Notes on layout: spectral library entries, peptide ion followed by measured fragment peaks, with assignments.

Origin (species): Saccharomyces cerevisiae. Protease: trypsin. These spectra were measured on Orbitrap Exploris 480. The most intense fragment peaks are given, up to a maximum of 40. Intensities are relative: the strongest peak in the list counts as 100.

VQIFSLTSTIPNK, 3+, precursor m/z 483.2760
117.10 14
120.08 19 immonium F
129.10 15 y1-H2O
143.08 4
147.11 6 y1
161.09 6 TS-CO internal
173.13 4
187.14 8 LT-CO internal
189.09 6 TS internal
197.13 5 LT-H2O internal
211.11 9 b2-NH3
212.10 17 PN internal
214.15 6 QI-CO internal
215.14 4 LT internal
228.13 38 b2
230.11 3
231.10 6
233.16 10
242.15 4 QI internal
261.16 18 y2
272.12 6
284.16 5
323.17 4
330.18 9 IFS-H2O internal
340.20 6 y3-H2O
341.17 10
341.22 9 b3
348.19 6 IFS internal
358.21 100 y3
410.24 6
441.21 4
471.29 11 y4
557.31 8 b5-H2O
572.34 8 y5
575.32 5 b5
659.37 20 y6
722.31 4
724.40 3
760.42 9 y7
942.52 3 y9-H2O
How sure: 99%

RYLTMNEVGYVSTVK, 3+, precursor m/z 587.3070
102.05 32 immonium E
104.05 22 immonium M
120.08 7
129.10 15 y1-H2O
130.09 5 y1-NH3
136.08 30 immonium Y
147.11 13 y1
173.13 13 TV-CO internal
183.11 5 TV-H2O internal
193.10 9 GY-CO internal
201.12 9 TV internal
221.09 7 GY internal
226.08 10 NE-H2O internal
233.16 8
244.09 13 NE internal
246.09 5 MN internal
246.18 8 y2
270.14 6
320.16 13 VGY internal
347.23 10 y3
433.26 15 b3
434.26 24 y4
454.72 10 b7++
472.22 6
516.29 10 b4-H2O
533.33 20 y5
534.30 35 b4
570.34 5
637.35 14 a5
665.34 42 b5
696.39 15 y6
751.39 6 a6
753.41 100 y7
779.39 47 b6
852.48 21 y8
880.43 34 a7
891.41 8 b7-NH3
908.43 78 b7
912.49 7
1064.51 6
How sure: 99%

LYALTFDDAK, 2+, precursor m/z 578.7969
101.07 9
102.06 12
110.07 15
120.08 29 immonium F
129.10 31 y1-H2O
130.09 9 y1-NH3
136.08 100 immonium Y
147.11 20 y1
149.05 7
157.13 9 AL-CO internal
158.01 15
175.12 17
183.15 10
185.13 7 AL internal
187.14 7 LT-CO internal
197.13 7 LT-H2O internal
200.14 11 y2-H2O
207.11 7
215.14 20 LT internal
218.15 17 y2
226.49 21
243.13 11
244.17 12
247.09 13
249.16 88 a2
277.16 41 b2
333.18 12 y3
348.19 18 b3
355.07 15
356.07 16
357.07 13
448.21 12 y4
595.27 17 y5
696.32 32 y6
768.38 8
809.40 19 y7
880.44 56 y8
947.44 10
980.53 9
1043.51 13 y9
How sure: 99%

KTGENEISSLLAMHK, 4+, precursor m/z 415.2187
102.06 96 immonium E
110.07 51 immonium H
120.08 12
129.07 22
129.10 80 y1-H2O
130.05 16
130.09 13 y1-NH3
136.08 13
147.08 42 SS-CO internal
147.11 25 y1
156.08 16
173.13 54 IS-CO internal
175.07 30 SS internal
183.11 16 IS-H2O internal
197.13 13
199.18 15
201.12 21 IS internal
226.08 14
266.16 37 y2-H2O
269.11 32 MH internal
270.14 67 b3-NH3
284.17 69 y2
288.16 16 ISS internal
326.97 13
340.14 20 AMH internal
344.98 29
355.18 28
356.71 20 y6++
364.19 26
443.74 36 y8++
486.25 97 y4
513.23 30 b5-NH3
530.26 30 b5
599.34 100 y5
641.29 21 b6-H2O
642.28 30 b6-NH3
659.30 72 b6
712.42 51 y6
799.45 24 y7
886.48 26 y8
How sure: 99%